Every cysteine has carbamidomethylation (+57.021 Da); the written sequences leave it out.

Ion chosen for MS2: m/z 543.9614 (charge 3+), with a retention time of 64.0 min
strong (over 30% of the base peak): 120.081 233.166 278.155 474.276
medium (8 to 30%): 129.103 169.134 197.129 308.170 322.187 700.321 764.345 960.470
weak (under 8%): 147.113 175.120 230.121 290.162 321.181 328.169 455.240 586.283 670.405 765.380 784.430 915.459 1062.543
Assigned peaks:
* 147.113 = y1 +K
* 278.155 = y2 +M
* 474.276 = y4 +PV
* 670.405 = y6 +PV
* 784.430 = y7 +N
* 1062.543 = y9 +FM
* 960.470 = b8
* 129.103 = y1-H2O
* 233.166 = a2
* 169.134 = internal PV-CO
* 197.129 = internal PV
* 308.170 = internal GIH
* 328.169 = internal PVM
* 455.240 = internal GIHF
* 120.081 = imm(F)
Rank 1: FIGIHFMNPVPVMK
Confidence in the match: 0.90
PTMs: none; Explained intensity: 82%; Cleavages seen: 6 of 13; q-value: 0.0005; Source protein: Hbd, 3-hydroxybutyryl-CoA dehydrogenase (hbd, Q57AT5); Protein positions: 136-149; Taxon: Brucella abortus

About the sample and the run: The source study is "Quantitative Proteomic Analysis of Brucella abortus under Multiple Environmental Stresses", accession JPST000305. Origin (species): Brucella abortus. The sample: strain: 104-M; material: cells. The proteins underwent trypsin digestion. Note that the instrument was Q Exactive.